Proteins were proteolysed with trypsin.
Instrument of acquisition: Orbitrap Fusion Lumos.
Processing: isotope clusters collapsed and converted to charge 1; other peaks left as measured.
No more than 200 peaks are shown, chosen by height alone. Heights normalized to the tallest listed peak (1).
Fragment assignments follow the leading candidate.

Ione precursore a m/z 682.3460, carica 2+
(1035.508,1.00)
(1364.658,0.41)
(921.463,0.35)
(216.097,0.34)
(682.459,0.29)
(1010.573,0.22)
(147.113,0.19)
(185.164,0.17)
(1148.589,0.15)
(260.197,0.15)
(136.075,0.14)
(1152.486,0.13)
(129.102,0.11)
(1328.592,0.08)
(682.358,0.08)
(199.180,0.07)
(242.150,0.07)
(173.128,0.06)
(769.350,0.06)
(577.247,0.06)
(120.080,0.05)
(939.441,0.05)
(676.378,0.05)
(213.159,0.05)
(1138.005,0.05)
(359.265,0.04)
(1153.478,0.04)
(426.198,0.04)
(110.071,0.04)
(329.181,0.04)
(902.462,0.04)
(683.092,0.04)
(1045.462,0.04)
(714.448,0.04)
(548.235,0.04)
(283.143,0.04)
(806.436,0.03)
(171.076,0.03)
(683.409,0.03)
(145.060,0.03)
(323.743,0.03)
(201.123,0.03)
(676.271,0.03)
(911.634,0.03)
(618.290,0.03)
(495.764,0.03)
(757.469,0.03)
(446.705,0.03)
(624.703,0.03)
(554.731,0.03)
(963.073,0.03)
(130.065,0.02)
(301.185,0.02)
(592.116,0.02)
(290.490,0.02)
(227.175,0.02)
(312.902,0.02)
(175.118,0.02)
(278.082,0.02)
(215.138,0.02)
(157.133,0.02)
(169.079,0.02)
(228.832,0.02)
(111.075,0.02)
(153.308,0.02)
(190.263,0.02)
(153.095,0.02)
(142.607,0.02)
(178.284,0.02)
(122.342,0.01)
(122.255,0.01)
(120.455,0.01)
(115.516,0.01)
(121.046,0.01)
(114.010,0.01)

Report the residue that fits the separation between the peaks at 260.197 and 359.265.
The separation is 99.068, consistent with valine (V) at residue mass 99.068.

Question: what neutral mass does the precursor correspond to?
1362.677 Da = 2 × (m/z − 1.00728).

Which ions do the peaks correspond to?
- 147.113: y1 +K
- 260.197: y2 +L
- 359.265: y3 +V
- 806.436: y7
- 921.463: y8 +S(fo)
- 1035.508: y9 +N
- 1148.589: y10 +L
- 145.060: b2 +SG
- 216.097: b3 +A
- 329.181: b4 +L
- 129.102: y1-H2O
- 426.198: b5-NH3
- 301.185: a4
- 185.164: int VL-CO
- 213.159: int VL
- 242.150: int GAL
- 120.080: imm(F)

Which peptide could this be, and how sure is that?
SGALNS(fo)NDAFVLK
Reliability: 90%

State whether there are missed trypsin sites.
Missed cleavages: none.

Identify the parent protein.
Gelsolin (Gsn, P13020), residues 583 to 595.

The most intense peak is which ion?
Ion: y9. m/z: 1035.508. Corresponds to the last 9 residues (NSNDAFVLK), charge 1+.